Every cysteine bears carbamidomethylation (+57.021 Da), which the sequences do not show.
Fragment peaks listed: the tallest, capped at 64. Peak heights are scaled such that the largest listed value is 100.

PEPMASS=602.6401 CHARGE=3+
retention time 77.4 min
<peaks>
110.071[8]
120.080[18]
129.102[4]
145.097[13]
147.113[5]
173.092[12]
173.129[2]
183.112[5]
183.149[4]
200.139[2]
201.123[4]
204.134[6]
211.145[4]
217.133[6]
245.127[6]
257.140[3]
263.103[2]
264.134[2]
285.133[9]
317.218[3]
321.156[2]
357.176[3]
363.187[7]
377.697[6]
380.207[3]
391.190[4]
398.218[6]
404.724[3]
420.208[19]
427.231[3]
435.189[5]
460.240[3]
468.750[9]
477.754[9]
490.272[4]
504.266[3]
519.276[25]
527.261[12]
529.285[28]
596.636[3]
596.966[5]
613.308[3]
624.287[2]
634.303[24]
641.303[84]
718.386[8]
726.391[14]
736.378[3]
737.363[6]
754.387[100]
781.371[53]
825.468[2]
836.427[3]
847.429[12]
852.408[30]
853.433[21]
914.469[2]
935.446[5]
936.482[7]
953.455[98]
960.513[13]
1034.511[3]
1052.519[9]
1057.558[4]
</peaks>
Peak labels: 147.113 is y1 | 363.187 is y3 | 420.208 is y4 | 519.276 is y5 | 634.303 is y6 | 781.371 is y7 | 391.190 is y7++ | 852.408 is y8 | 953.455 is y9 | 1052.519 is y10 | 285.133 is b2 | 398.218 is b3 | 527.261 is b4 | 264.134 is b4++ | 641.303 is b5 | 321.156 is b5++ | 754.387 is b6 | 377.697 is b6++ | 427.231 is b7++ | 477.754 is b8++ | 129.102 is y1-H2O | 173.092 is y3-H2O++ | 935.446 is y9-H2O | 1034.511 is y10-H2O | 380.207 is b3-H2O | 736.378 is b6-H2O | 737.363 is b6-NH3 | 836.427 is b7-NH3 | 468.750 is b8-H2O++ | 504.266 is b9-H2O++ | 257.140 is a2 | 613.308 is a5 | 726.391 is a6 | 596.636 is p-H2O+++ | 596.966 is p-NH3+++ | 173.129 is VT-CO internal | 183.112 is VT-H2O internal | 201.123 is VT internal | 263.103 is FD internal | 357.176 is LEN internal | 435.189 is TAFD internal | 110.071 is imm. H | 120.080 is imm. F
Candidate sequences:
1. HFLENLVTAFDVGSEK	very strong
Calculated monoisotopic mass: 1804.8996 Da
Precursor mass error: -0.6 ppm
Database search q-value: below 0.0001
Residues whose order the peaks leave open: H1-F2, S14-E15

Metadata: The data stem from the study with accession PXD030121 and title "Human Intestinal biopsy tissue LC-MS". Sample organism: Homo sapiens. Experimental condition: material: colon biopsy tissue; clinical group: severe ulcerative colitis; treatment: none (no infliximab history). Digestion protease: trypsin. Fragmentation by HCD; spectra measured on Orbitrap Exploris 480.